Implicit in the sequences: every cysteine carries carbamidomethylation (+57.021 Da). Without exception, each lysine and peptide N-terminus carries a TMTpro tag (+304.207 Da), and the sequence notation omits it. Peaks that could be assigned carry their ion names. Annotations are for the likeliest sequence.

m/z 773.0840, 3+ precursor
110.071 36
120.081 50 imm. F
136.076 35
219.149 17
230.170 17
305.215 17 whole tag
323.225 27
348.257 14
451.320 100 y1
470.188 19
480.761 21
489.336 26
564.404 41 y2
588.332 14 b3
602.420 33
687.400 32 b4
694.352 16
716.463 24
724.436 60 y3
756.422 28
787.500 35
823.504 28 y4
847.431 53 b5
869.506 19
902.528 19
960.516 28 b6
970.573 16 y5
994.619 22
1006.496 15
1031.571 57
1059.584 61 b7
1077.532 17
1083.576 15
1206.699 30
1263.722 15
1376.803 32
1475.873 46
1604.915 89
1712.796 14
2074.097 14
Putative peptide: DPAVCLVCGAFVCLK
Confidence in the match: 99%
Not ruled out: none found
Modifications: only the fixed ones | Molecular formula: C90[13C]14H171N21[15N]4O27S3 | Monoisotopic mass: 2316.2289 Da | Precursor error: +0.5 ppm | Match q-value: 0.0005 | Observed mass: 2316.230 Da | Residues the ladder does not order: D1-A3, C8-A10

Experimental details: The analysed material came from Rattus norvegicus. Proteins were digested with trypsin. What were the spectra measured on? Q Exactive HF.